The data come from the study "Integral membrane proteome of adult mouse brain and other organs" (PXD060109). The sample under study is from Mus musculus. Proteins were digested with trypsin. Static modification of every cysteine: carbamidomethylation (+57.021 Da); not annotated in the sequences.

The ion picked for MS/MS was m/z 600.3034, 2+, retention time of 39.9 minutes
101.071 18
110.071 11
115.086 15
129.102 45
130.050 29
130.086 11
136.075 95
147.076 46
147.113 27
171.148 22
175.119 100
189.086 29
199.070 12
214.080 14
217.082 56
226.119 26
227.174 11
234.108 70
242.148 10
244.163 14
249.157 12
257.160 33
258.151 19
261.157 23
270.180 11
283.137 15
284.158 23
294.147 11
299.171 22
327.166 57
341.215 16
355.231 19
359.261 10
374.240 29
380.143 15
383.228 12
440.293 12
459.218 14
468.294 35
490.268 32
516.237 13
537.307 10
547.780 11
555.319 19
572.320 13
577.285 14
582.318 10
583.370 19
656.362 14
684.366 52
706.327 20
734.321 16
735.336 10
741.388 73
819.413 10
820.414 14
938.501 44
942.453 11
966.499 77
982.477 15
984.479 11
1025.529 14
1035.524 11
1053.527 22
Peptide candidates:
#1 RTPLSEGPQSQ - 99%
Chemical formula: C49H82N16O19 | Calculated mass: 1198.5942 Da | Matched intensity: 39% | Bonds covered: 7 of 10 | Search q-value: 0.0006 | Protein's organism: Mus musculus | Precursor neutral mass: 1198.592 Da | Cleavage: one end was not made by the enzyme
Peak labels:
101.071 18 Imm-Q
110.071 11 n/a
115.086 15 n/a
129.102 45 n/a
130.050 29 y1-NH3
130.086 11 n/a
136.075 95 n/a
147.076 46 y1
147.113 27 n/a
171.148 22 n/a
175.119 100 n/a
189.086 29 n/a
199.070 12 n/a
214.080 14 n/a
217.082 56 y2-NH3
226.119 26 n/a
227.174 11 n/a
234.108 70 y2
242.148 10 n/a
244.163 14 n/a
249.157 12 n/a
257.160 33 n/a
258.151 19 b2
261.157 23 n/a
270.180 11 n/a
283.137 15 n/a
284.158 23 n/a
294.147 11 n/a
299.171 22 n/a
327.166 57 n/a
341.215 16 n/a
355.231 19 n/a
359.261 10 n/a
374.240 29 n/a
380.143 15 n/a
383.228 12 n/a
440.293 12 n/a
459.218 14 y4
468.294 35 b4
490.268 32 n/a
516.237 13 y5
537.307 10 b5-H2O
547.780 11 n/a
555.319 19 b5
572.320 13 n/a
577.285 14 n/a
582.318 10 n/a
583.370 19 n/a
656.362 14 n/a
684.366 52 b6
706.327 20 n/a
734.321 16 n/a
735.336 10 n/a
741.388 73 b7
819.413 10 n/a
820.414 14 n/a
938.501 44 a9
942.453 11 y9
966.499 77 b9
982.477 15 n/a
984.479 11 n/a
1025.529 14 a10
1035.524 11 b10-H2O
1053.527 22 b10